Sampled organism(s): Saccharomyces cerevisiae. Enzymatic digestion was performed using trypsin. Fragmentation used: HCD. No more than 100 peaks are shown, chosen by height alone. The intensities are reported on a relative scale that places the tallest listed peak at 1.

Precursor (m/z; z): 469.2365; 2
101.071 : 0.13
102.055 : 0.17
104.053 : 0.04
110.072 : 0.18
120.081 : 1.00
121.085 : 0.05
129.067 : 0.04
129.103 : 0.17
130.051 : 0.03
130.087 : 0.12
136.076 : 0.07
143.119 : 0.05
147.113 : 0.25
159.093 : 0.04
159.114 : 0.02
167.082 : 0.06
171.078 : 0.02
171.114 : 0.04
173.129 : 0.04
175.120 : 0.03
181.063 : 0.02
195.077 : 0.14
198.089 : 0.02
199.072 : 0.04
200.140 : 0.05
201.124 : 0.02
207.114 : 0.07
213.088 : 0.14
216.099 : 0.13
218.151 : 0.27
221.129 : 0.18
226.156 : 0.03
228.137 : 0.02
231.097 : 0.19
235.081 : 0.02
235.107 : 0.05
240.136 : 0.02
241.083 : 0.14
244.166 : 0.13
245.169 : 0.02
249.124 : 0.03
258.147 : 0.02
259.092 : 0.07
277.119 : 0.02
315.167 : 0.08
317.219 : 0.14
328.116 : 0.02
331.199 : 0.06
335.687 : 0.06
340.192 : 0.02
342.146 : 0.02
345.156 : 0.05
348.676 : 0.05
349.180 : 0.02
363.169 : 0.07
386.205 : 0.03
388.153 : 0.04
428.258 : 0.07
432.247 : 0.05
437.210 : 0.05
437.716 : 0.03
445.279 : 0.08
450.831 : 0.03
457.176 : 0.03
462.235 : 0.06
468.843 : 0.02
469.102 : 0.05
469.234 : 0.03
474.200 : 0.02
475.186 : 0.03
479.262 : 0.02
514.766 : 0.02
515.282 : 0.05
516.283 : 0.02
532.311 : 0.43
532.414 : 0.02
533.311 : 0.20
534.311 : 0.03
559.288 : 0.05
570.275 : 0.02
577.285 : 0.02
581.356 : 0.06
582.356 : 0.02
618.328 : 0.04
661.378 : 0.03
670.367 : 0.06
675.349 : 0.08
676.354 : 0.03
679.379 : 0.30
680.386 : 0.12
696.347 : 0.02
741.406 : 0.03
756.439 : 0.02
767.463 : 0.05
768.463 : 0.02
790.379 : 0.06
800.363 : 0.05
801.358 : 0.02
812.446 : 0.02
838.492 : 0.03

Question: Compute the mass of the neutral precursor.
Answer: 936.458 Da = 2 × (m/z − 1.00728).

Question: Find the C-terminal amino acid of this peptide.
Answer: The residue is lysine (K).

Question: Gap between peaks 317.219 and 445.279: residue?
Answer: The residue mass of glutamine (Q) is 128.059, which matches the gap of 128.060.

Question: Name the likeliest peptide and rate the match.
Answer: EEFSQVAK
Conf.: 99%

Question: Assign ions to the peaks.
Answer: 120.081: imm F, 532.311: y5, 679.379: y6, 218.151: y2, 147.113: y1, 533.311: y5+i, 231.097: a2, 129.103: y1-18, 102.055: a1, 241.083: b2-18, 317.219: y3, 216.099: int(SQ), 101.071: imm Q, 680.386: y6+i, 130.087: y1-17, 445.279: y4, 315.167: int(SQV), 207.114: int(FS-28), 363.169: int(FSQ), 259.092: b2, 462.235: int(FSQV), 121.085: imm F+i, 143.119: int(VA-28), 235.107: int(FS), 345.156: int(FSQ-18), 200.140: y2-18, 515.282: y5-17, 388.153: b3-18, 171.114: int(VA), 249.124: int(EF-28), 534.311: y5+2i, 386.205: int(SQVA), 469.234: precursor(2+), 475.186: b4-18, 258.147: y5-17(2+), 340.192: y6(2+), 201.124: y2-17, 516.283: y5-17+i, 277.119: int(EF), 198.089: int(SQ-18), 228.137: int(QV)

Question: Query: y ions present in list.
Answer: y1, y2, y3, y4, y5 and y6.

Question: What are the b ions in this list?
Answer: b2.